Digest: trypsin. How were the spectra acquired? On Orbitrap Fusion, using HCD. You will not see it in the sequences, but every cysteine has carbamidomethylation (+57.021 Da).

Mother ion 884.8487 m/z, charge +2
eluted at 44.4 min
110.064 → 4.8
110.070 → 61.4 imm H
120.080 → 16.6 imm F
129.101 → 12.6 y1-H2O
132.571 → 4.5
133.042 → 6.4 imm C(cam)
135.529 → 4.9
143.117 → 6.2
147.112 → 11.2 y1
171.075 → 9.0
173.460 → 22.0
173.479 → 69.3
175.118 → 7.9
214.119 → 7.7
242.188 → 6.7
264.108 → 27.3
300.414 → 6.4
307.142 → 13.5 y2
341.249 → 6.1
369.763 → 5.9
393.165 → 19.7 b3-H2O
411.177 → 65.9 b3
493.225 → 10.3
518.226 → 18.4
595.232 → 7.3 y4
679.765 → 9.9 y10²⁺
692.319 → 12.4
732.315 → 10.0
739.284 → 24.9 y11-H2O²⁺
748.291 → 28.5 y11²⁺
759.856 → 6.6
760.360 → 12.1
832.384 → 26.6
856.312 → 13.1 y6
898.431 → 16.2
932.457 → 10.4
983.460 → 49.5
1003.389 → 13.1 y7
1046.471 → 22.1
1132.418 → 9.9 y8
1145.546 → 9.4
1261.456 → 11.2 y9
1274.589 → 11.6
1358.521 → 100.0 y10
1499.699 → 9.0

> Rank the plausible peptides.
SWHPEEFTCCQCK
Certainty: secure
Competing matches: none found

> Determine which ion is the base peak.
m/z 1358.521 is labelled y10, which refers to the last 10 residues (PEEFTCCQCK), charge 1+.

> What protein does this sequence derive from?
PDZ and LIM domain 7 isoform X1 (ROHU_018839, A0A498N7X2), residues 172 to 184; the same sequence is also encoded elsewhere (other genes: 1).